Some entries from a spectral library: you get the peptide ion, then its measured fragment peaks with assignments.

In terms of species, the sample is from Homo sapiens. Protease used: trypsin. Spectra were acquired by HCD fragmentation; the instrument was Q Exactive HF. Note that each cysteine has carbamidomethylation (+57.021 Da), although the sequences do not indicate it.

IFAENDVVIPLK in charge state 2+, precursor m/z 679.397
- 128.07 (100)
- 357.25 (92) [y3]
- 120.08 (84) [immonium F]
- 233.17 (77) [a2]
- 1202.65 (62)
- 853.53 (53)
- 261.16 (48) [b2]
- 1097.62 (38) [y10]
- 143.12 (34)
- 147.11 (31) [y1]
- 1203.62 (31)
- 136.08 (30)
- 129.10 (25) [y1-H2O]
- 101.07 (25)
- 470.34 (21) [y4]
- 110.07 (18)
- 1026.58 (15) [y9]
- 175.12 (15)
- 897.55 (15) [y8]
- 199.18 (15)
- 939.51 (14)
- 855.55 (13)
- 201.13 (12)
- 211.15 (11)
- 332.20 (11) [b3]
- 428.22 (11)
- 569.40 (10) [y5]
- 227.18 (10)
- 183.15 (10)
- 130.09 (9) [y1-NH3]
- 219.11 (9)
- 242.15 (9)
- 628.30 (9)
- 376.16 (9)
- 226.12 (9)
- 597.32 (8)
- 710.40 (8)
- 827.43 (8)
- 982.57 (8)
- 102.06 (8) [immonium E]
- 371.21 (8)
- 260.20 (8) [y2]
- 159.09 (8)
- 262.16 (8)
- 235.12 (8)
- 718.35 (7)
- 191.12 (7)
- 741.39 (7)
- 529.24 (7)
- 329.15 (7)
- 171.11 (7)
- 831.44 (7)
- 541.30 (7)
- 981.57 (7)
- 173.13 (7)
- 1244.70 (7) [y11]
- 812.45 (6)
- 251.11 (6)
- 213.09 (6)
- 201.09 (6)
- 955.45 (6)
- 557.28 (6) [b5-H2O]
- 964.55 (6)
- 354.18 (6)
- 197.13 (6)
- 1019.46 (6)
- 455.22 (6)
- 230.12 (6)
- 229.12 (6)
- 506.27 (6)
- 305.18 (6)
- 811.44 (5)
- 427.77 (5)
- 803.43 (5)
- 783.50 (5) [y7]
- 1060.50 (5)
- 173.09 (5)
- 115.09 (5)
- 898.51 (5)
- 452.26 (5)
- 131.12 (5)
- 1053.59 (5)
- 301.52 (5)
- 813.42 (5)
- 427.26 (5) [int DVVI]
- 348.17 (5)
- 815.40 (5)
- 342.13 (5)
- 279.10 (5)
- 430.16 (5) [int AEND]
- 662.34 (5)
- 888.45 (5) [b8]
- 690.34 (5)
- 100.08 (5)
- 837.43 (5)
- 1245.73 (4)
- 797.42 (4)
- 183.12 (4)
- 696.35 (4)
- 98.10 (4)
Assignment confidence: very strong

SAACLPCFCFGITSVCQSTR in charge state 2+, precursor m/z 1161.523
- 1819.79 (100) [y15]
- 1820.82 (92)
- 938.44 (32) [y8]
- 1108.55 (30) [y10]
- 910.42 (25) [y15++]
- 1415.66 (24) [y12]
- 390.14 (20) [b4]
- 651.29 (19) [y5]
- 1255.61 (19) [y11]
- 1562.72 (17) [y13]
- 837.39 (16) [y7]
- 299.14 (15)
- 1423.64 (14)
- 939.43 (13)
- 1109.54 (13)
- 258.09 (12) [int PC]
- 247.14 (10)
- 503.23 (10) [b5]
- 412.22 (9)
- 405.16 (9) [int PCF]
- 475.23 (9) [a5]
- 1822.79 (9)
- 1725.91 (9)
- 1422.64 (9)
- 1722.74 (9) [y14]
- 230.12 (9) [b3]
- 1723.77 (8)
- 1059.55 (8)
- 1051.52 (8) [y9]
- 341.18 (8)
- 750.36 (7) [y6]
- 175.12 (7) [y1]
- 1163.53 (7)
- 967.45 (7) [y16++ 13C]
- 362.15 (6) [a4]
- 565.19 (6) [int PCFC]
- 882.36 (6)
- 202.19 (6)
- 232.08 (6) [int AC]
- 491.26 (6) [y4]
- 363.20 (6) [y3]
- 1932.87 (6) [y16]
- 202.30 (6)
- 968.44 (5)
- 1495.78 (5)
- 485.22 (5) [b5-H2O]
- 372.13 (5) [b4-H2O]
- 394.21 (5)
- 966.95 (5) [y16++]
- 246.13 (5) [int CL-CO]
- 1802.80 (5) [y15-NH3]
- 1726.96 (4)
- 254.15 (4)
- 414.19 (4)
- 458.22 (4)
- 854.39 (4)
- 1387.73 (4)
- 298.18 (4)
- 712.28 (4)
- 769.31 (4)
- 904.46 (4)
- 384.23 (4)
- 323.18 (4)
- 1153.59 (4)
- 274.12 (4) [int CL]
- 474.20 (3)
- 281.13 (3)
- 1494.80 (3)
- 751.37 (3)
- 300.14 (3)
- 371.19 (3)
- 1144.59 (3)
- 883.39 (3)
- 634.28 (3)
- 202.41 (3)
- 786.39 (3)
- 432.20 (3)
- 204.09 (3)
- 833.46 (3)
- 276.17 (3) [y2]
- 1536.73 (3)
- 476.25 (3)
- 684.29 (3)
- 1152.57 (3)
- 902.42 (3)
- 1728.82 (2)
- 1143.59 (2)
- 212.11 (2) [b3-H2O]
- 1801.82 (2) [y15-H2O]
- 752.36 (2)
- 537.19 (2)
- 303.11 (2) [int AAC]
- 901.90 (2) [y15-NH3++]
- 983.43 (2)
- 965.43 (2)
- 490.26 (2)
- 1091.54 (2) [y10-NH3]
- 863.42 (2)
- 377.17 (2)
- 621.26 (2)
Assignment confidence: very strong